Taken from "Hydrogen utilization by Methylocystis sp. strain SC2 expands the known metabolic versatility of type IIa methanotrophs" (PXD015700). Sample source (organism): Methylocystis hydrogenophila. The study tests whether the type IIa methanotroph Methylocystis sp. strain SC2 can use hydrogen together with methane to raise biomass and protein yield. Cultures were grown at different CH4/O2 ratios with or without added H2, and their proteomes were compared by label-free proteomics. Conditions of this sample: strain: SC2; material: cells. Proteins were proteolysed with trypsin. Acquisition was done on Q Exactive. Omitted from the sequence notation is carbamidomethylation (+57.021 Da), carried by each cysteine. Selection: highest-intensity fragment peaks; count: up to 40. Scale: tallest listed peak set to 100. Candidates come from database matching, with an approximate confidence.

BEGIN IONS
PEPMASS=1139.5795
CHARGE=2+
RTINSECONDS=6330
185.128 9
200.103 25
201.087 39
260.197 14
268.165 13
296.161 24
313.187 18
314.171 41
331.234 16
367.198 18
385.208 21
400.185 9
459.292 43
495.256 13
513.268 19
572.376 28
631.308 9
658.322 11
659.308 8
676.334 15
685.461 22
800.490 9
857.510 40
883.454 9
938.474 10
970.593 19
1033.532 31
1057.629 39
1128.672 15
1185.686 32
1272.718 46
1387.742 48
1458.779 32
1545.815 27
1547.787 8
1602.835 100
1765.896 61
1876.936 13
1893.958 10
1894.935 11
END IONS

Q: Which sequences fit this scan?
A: EAIAQYGSADSGASLGDILGAALK
Chance of being right: 99%

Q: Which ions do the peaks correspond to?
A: AI internal 185.128 | AQ internal 200.103 | b2+ 201.087 | y2+ 260.197 | b3-H2O+ 296.161 | IAQ internal 313.187 | b3+ 314.171 | y3+ 331.234 | b4-H2O+ 367.198 | b4+ 385.208 | y5+ 459.292 | b5-H2O+ 495.256 | b5+ 513.268 | y6+ 572.376 | b6-H2O+ 658.322 | b6-NH3+ 659.308 | b6+ 676.334 | y7+ 685.461 | y8+ 800.490 | y9+ 857.510 | y19++ 883.454 | y20-H2O++ 938.474 | y10+ 970.593 | y11+ 1057.629 | y12+ 1128.672 | y13+ 1185.686 | y14+ 1272.718 | y15+ 1387.742 | y16+ 1458.779 | y17+ 1545.815 | y18+ 1602.835 | y19+ 1765.896 | y20-NH3+ 1876.936 | y20+ 1893.958

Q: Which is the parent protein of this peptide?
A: 30S ribosomal protein S1 (EHO51_09570, A0A3G8M774, Methylocystis rosea), residues 543 to 566; number of other genes with the same peptide: 1.

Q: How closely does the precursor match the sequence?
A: m/z calculated: 1139.5817. Resulting error: -1.9 ppm.

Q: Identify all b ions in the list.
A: b2, b3, b4, b5 and b6.

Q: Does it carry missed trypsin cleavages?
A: None present.